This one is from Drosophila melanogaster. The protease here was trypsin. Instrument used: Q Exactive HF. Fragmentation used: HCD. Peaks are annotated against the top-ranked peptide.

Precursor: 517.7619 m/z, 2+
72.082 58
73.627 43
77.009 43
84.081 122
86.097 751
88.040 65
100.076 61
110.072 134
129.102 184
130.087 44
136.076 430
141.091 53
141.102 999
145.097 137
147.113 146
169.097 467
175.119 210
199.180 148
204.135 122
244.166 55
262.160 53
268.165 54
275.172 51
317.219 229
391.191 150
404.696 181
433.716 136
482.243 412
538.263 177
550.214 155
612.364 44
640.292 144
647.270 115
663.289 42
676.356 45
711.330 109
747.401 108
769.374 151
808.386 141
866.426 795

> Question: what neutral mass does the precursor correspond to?
Taking the proton mass 1.00728 off the m/z and then multiplying by 2 gives 1033.509 Da.

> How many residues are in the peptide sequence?
10 residues in total.

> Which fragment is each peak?
m/z 147.113: y1 +K
m/z 204.135: y2 +G
m/z 317.219: y3 +L
m/z 769.374: y7
m/z 866.426: y8 +P
m/z 433.716: y8(2+)
m/z 482.243: y9(2+) +P
m/z 169.097: b2 +AP
m/z 129.102: y1-18
m/z 130.087: y1-17
m/z 141.102: a2
m/z 550.214: PSYSD internal
m/z 647.270: PPSYSD internal
m/z 84.081: immonium K-17
m/z 86.097: immonium L/I
m/z 88.040: immonium D
m/z 136.076: immonium Y

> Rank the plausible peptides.
APPSYSDLGK [0.99]

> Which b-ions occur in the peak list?
b2.

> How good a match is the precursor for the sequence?
That is an error of +1.2 ppm, since the calculated m/z is 517.7613.

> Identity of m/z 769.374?
That peak, m/z 769.374, is y7: the last 7 residues (SYSDLGK), charge 1+.

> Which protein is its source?
Voltage-dependent anion-selective channel (porin, Q94920), residues 2 to 11.